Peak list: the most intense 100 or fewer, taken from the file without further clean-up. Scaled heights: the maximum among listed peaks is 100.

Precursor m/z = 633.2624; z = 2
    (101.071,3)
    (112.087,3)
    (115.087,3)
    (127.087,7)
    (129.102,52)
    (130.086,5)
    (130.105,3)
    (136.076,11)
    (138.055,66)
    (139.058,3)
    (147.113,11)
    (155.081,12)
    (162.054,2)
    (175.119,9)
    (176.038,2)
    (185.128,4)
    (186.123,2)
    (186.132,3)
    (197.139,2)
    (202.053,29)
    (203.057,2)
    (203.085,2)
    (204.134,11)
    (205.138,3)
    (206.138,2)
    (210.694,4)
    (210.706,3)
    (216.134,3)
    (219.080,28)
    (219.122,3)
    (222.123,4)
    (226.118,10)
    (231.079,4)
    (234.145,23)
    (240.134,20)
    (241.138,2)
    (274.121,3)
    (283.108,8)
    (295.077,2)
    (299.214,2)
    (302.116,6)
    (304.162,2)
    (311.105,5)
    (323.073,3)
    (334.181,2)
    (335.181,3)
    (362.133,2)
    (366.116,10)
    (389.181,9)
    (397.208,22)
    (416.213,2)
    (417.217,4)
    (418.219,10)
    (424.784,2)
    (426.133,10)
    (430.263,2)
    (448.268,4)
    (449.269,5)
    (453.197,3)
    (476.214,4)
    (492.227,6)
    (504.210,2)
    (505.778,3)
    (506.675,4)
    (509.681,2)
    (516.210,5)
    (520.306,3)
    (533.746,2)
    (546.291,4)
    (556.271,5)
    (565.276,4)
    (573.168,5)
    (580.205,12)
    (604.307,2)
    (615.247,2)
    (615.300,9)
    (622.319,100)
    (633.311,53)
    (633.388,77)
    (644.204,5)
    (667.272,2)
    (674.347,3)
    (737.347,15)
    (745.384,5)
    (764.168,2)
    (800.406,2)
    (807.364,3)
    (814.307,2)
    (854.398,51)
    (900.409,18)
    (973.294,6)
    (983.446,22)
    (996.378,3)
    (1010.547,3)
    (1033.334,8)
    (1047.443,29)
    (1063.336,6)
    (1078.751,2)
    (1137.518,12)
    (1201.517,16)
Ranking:
- AM(ox)M(ox)YDPQYSK | near certain
Mods: oxidation on M2 and oxidation on M3 | Theoretical neutral mass: 1264.5104 Da | Intensity explained: 42% | From protein: DUF373 family protein (NVIE_017130, A0A060HR39) | Protein positions: 175-184 | Species: Nitrososphaera viennensis | Stretches of unproven order: A1-M2, P6-Q7
Ions assigned:
101.071 → immonium Q
129.102 → y1-H2O
130.086 → y1-NH3
130.105 → y1-H2O isotope
136.076 → immonium Y
147.113 → y1
155.081 → b2-CH4SO
216.134 → y2-H2O
219.080 → b2
234.145 → y2
302.116 → b3-CH4SO
366.116 → b3
389.181 → internal PQY
397.208 → y3
426.133 → internal M(ox)YD
476.214 → internal PQYS
504.210 → internal YDPQ
573.168 → internal M(ox)M(ox)YD
580.205 → b5-CH4SO
604.307 → y5-H2O
622.319 → y5
644.204 → b5
737.347 → y6
900.409 → y7
983.446 → y8-CH4SO
1047.443 → y8

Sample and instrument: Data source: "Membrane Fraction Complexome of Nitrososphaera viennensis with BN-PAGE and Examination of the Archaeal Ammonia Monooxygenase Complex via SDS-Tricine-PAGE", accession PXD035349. Taxon: Nitrososphaera viennensis EN76. Sample conditions: strain: EN76; material: membrane fraction; medium: freshwater medium with ammonium chloride and pyruvate; setting: continuous bioreactor culture; extract: n-dodecyl-beta-D-maltoside solubilised membrane proteins, gel bands. Peptides were generated by digestion with trypsin. The data come from Q Exactive HF. Note that fragments of known charge are reported as if singly charged.